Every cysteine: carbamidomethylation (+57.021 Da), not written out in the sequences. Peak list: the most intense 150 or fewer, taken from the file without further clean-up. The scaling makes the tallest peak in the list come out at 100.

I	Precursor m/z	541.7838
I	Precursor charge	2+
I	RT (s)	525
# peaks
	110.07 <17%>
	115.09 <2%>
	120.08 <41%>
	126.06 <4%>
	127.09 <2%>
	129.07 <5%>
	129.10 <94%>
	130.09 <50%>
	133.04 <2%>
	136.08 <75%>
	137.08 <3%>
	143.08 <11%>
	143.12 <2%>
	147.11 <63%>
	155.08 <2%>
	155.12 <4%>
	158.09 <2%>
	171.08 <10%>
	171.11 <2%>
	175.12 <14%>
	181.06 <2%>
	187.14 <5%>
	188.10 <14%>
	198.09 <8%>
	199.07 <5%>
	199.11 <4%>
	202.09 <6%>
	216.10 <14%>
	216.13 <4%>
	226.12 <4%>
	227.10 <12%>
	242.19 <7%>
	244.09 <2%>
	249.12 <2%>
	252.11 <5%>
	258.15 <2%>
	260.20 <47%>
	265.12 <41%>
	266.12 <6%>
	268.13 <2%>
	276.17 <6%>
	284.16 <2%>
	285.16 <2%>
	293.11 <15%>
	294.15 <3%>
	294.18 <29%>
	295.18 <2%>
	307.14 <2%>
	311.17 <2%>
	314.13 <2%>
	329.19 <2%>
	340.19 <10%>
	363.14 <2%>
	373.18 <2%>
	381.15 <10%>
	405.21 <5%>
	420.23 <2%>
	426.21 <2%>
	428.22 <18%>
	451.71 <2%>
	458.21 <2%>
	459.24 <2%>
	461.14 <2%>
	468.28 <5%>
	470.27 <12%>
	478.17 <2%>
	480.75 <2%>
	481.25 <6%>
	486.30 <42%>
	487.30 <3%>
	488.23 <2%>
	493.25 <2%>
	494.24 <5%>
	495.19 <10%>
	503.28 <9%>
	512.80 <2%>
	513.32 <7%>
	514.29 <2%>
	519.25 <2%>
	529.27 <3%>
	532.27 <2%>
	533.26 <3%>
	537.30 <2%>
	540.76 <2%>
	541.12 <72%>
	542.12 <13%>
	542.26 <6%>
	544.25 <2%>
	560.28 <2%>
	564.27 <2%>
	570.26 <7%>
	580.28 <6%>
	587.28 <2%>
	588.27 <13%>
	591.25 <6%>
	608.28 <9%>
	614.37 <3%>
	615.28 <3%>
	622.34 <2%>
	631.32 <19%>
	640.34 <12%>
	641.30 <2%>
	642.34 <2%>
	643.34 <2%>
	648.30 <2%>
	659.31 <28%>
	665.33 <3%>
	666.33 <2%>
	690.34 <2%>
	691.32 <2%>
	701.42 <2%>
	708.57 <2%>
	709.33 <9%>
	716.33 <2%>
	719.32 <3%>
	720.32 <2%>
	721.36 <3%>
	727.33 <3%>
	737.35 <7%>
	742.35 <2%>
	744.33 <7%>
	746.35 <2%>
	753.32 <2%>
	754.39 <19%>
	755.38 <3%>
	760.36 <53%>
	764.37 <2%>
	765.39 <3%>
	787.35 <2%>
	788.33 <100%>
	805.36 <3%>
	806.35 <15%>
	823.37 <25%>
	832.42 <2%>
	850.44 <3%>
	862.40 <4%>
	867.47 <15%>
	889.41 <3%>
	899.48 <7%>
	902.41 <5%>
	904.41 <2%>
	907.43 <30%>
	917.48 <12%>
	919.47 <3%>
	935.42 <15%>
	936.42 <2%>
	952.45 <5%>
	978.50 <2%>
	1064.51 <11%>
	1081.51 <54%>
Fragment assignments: 147.11 -> y1+ +K; 260.20 -> y2+ +L; 503.28 -> y4+ +QD; 640.34 -> y5+ +H; 754.39 -> y6+ +N; 867.47 -> y7+ +L; 216.10 -> b2+ +NT; 329.19 -> b3+ +L; 580.28 -> b5+ +NH; 823.37 -> b7+ +QD; 129.10 -> y1-H2O+; 130.09 -> y1-NH3+; 242.19 -> y2-H2O+; 737.35 -> y6-NH3+; 850.44 -> y7-NH3+; 198.09 -> b2-H2O+; 199.07 -> b2-NH3+; 311.17 -> b3-H2O+; 691.32 -> b6-NH3+; 805.36 -> b7-H2O+; 806.35 -> b7-NH3+; 188.10 -> a2+; 381.15 -> int HQD; 493.25 -> int LNHQ; 495.19 -> int NHQD; 110.07 -> Imm-H
Sequences that fit: {"NTLNHQDLK": "secure, 99%"}
PTMs: none
Chemical formula: C45H75N15O16
Mass error: +1.3 ppm
Explained intensity: 30%
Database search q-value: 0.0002
Species: Apis mellifera
Observed mass: 1081.553 Da

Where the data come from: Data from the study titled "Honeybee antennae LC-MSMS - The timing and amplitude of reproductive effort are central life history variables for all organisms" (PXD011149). Sample organism: Apis mellifera. Proteolytic enzyme: trypsin. The instrument used was Q Exactive.